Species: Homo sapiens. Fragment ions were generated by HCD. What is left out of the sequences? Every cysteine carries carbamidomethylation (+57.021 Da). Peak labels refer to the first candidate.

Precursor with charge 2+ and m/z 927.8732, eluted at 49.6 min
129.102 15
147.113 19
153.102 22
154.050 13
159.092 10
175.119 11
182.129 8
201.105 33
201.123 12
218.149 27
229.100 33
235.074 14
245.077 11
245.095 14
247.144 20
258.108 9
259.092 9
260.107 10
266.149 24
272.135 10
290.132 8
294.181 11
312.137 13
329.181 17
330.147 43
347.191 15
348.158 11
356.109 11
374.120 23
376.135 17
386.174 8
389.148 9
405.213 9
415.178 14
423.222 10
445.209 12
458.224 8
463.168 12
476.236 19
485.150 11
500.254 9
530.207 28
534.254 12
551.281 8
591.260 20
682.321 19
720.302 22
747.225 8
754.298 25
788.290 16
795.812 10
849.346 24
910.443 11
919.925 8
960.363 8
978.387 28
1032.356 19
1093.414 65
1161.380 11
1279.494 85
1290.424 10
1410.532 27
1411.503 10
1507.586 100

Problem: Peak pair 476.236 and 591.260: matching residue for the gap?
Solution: The gap equals 115.024 and corresponds to aspartate (D), which has a residue mass of 115.027.

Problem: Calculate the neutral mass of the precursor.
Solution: 1853.732 Da, obtained as 2 × (m/z − 1.00728).

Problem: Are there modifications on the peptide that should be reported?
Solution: Yes. The peptide carries the following: oxidation on M3.

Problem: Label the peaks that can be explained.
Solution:
* 129.10 = y1-H2O
* 147.11 = y1
* 159.09 = imm. W
* 201.11 = int(PM-CO)
* 201.12 = b2
* 218.15 = y2
* 229.10 = int(PM)
* 235.07 = int(SM(ox))
* 245.08 = int(DE)
* 245.10 = int(M(ox)P)
* 259.09 = int(EE)
* 329.18 = y3-H2O
* 330.15 = b3-H2O
* 347.19 = y3
* 348.16 = b3
* 356.11 = int(DEE-H2O)
* 374.12 = int(DEE)
* 376.14 = int(M(ox)PM)
* 415.18 = int(PMW)
* 445.21 = b4
* 458.22 = y4-H2O
* 463.17 = int(SM(ox)PM)
* 476.24 = y4
* 530.21 = int(PMWD)
* 591.26 = y5
* 720.30 = y6
* 754.30 = y12^2
* 788.29 = int(PMWDEE)
* 849.35 = y7
* 978.39 = y8
* 1093.41 = y9
* 1279.49 = y10
* 1410.53 = y11
* 1507.59 = y12

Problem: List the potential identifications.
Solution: ISM(ox)PMWDEEEDEEAK (0.99)